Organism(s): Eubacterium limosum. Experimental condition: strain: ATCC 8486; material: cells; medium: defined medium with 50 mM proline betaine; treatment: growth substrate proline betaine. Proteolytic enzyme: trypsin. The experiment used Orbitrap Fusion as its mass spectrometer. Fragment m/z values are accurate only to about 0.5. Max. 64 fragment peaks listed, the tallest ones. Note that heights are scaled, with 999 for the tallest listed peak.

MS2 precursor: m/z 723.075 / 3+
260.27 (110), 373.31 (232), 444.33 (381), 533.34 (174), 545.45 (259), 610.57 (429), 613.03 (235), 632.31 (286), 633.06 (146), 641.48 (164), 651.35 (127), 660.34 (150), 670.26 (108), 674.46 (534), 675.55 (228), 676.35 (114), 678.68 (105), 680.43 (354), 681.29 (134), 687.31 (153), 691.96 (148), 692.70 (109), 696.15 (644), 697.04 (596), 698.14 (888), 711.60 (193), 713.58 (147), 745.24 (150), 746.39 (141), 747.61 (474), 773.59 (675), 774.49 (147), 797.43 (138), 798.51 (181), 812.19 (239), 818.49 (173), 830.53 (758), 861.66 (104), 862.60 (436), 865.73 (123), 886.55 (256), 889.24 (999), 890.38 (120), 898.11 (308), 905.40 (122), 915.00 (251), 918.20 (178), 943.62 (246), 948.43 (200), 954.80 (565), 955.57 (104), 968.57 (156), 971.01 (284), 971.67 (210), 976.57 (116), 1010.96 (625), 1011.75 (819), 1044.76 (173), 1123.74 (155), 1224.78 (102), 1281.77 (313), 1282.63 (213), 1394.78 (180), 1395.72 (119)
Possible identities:
1. ILLVDDEPDITGLVETALIK [very strong, 99%]
PTMs: none; Theoretical neutral mass: 2166.2035 Da; Cleavages seen: 12 of 19; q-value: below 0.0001; Protein match: Stage 0 sporulation protein A homolog (B2M23_02720, A0AAC9QRP6); Residues: 9-28; Protein's organism: Eubacterium limosum
Ions assigned:
mz,ion
260.27,y2
373.31,y3
444.33,y4
545.45,y5
613.03,b11^2
641.48,b12^2 or a6
651.35,b6-H2O
674.46,y6
675.55,y6 13C
698.14,b13^2
747.61,b14^2
773.59,y7
774.49,y7 13C
798.51,b7
812.19,b15^2
862.60,b16^2
886.55,y8
889.24,b17-H2O^2
898.11,b17^2
943.62,y9
954.80,b18^2
971.01,y18^2
1010.96,b19^2
1044.76,y10
1123.74,b10
1224.78,b11
1281.77,b12
1282.63,b12 13C
1394.78,b13
1395.72,b13 13C